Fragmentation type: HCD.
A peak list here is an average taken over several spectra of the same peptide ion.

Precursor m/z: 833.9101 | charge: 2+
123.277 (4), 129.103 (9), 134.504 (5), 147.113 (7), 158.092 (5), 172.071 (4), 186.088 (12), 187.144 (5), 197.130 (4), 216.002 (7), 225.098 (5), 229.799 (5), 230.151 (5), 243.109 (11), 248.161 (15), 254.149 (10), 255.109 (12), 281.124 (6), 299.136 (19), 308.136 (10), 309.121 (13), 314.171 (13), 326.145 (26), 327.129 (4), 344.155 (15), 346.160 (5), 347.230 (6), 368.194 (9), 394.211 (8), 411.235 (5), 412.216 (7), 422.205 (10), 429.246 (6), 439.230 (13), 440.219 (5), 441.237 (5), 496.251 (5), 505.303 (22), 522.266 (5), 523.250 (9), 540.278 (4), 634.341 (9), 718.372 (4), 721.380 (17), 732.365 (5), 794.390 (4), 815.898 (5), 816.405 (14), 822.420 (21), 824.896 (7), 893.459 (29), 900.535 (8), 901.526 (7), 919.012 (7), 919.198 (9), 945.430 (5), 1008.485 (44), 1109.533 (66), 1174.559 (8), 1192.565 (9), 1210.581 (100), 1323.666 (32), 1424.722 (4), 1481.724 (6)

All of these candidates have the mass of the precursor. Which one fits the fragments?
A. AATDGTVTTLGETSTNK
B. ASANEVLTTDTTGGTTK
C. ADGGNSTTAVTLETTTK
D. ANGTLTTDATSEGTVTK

The peptide is ANGTLTTDATSEGTVTK (D).

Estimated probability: 0.99
Labelled peaks: 147.113 (y1+ +K), 248.161 (y2+ +T), 347.230 (y3+ +V), 505.303 (y5+ +GT), 634.341 (y6+ +E), 721.380 (y7+ +S), 822.420 (y8+ +T), 893.459 (y9+ +A), 1008.485 (y10+ +D), 1109.533 (y11+ +T), 1210.581 (y12+ +T), 1323.666 (y13+ +L), 1424.722 (y14+ +T), 1481.724 (y15+ +G), 186.088 (b2+ +AN), 243.109 (b3+ +G), 344.155 (b4+ +T), 129.103 (y1-H2O+), 230.151 (y2-H2O+), 1192.565 (y12-H2O+), 732.365 (y15-H2O++), 225.098 (b3-H2O+), 326.145 (b4-H2O+), 327.129 (b4-NH3+), 439.230 (b5-H2O+), 440.219 (b5-NH3+), 540.278 (b6-H2O+), 158.092 (a2+), 172.071 (internal-NG)